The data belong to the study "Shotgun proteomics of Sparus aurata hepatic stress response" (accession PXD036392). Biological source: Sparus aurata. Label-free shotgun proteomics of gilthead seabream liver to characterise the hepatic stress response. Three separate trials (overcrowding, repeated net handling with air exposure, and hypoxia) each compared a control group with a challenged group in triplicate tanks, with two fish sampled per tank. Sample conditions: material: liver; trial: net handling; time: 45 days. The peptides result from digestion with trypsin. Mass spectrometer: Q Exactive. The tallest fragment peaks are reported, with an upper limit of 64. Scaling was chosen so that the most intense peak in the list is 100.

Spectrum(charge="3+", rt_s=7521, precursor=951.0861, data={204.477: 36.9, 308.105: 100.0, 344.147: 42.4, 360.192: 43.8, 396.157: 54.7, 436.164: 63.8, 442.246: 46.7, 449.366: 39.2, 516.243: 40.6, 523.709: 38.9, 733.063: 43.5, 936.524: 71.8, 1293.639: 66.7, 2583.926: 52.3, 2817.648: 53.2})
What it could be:
1. FC(cam)QYLQLDDMDYC(cam)YPHLLSNQK: 0.60
Precursor neutral mass: 2850.236 Da
Peak annotations: {"y8": 936.524, "b2": 308.105, "b3": 436.164, "LDD internal": 344.147}